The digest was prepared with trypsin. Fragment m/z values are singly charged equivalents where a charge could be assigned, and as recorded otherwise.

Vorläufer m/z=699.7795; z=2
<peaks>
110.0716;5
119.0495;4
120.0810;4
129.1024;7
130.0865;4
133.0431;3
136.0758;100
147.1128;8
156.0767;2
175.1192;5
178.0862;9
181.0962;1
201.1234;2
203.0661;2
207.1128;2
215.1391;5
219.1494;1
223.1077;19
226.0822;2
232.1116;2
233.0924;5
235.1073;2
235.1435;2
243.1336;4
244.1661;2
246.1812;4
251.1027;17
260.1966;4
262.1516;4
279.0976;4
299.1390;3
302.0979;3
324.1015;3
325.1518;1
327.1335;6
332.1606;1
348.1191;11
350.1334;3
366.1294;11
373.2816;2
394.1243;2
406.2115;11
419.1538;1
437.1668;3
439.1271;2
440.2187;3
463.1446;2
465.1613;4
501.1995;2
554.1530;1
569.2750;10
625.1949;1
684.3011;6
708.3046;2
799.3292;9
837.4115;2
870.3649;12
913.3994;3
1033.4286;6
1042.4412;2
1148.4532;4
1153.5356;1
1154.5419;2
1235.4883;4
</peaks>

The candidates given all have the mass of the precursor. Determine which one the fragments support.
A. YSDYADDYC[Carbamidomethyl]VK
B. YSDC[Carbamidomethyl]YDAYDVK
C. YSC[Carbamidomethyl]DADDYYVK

A, YSDYADDYC[Carbamidomethyl]VK. b and y ion matches: 12 for A, 7 for B and 5 for C.

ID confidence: 0.99
Ion assignments: {"y1": 147.1128, "y2": 246.1812, "y3": 406.2115, "y4": 569.2750, "y5": 684.3011, "y6": 799.3292, "y7": 870.3649, "y8": 1033.4286, "y9": 1148.4532, "y10": 1235.4883, "b2": 251.1027, "b3": 366.1294, "y1-H2O": 129.1024, "y1-NH3": 130.0865, "b2-H2O": 233.0924, "b3-H2O": 348.1191, "a2": 223.1077, "SD internal": 203.0661, "YA-CO internal": 207.1128, "YA internal": 235.1073, "DY internal": 279.0976, "ADD internal": 302.0979, "YC[Carbamidomethyl] internal": 324.1015, "DYA internal": 350.1334, "DDY internal": 394.1243, "SDYA internal": 437.1668, "DYC[Carbamidomethyl] internal": 439.1271, "DYAD internal": 465.1613, "DDYC[Carbamidomethyl] internal": 554.1530, "imm. C(cam)": 133.0431, "imm. Y": 136.0758}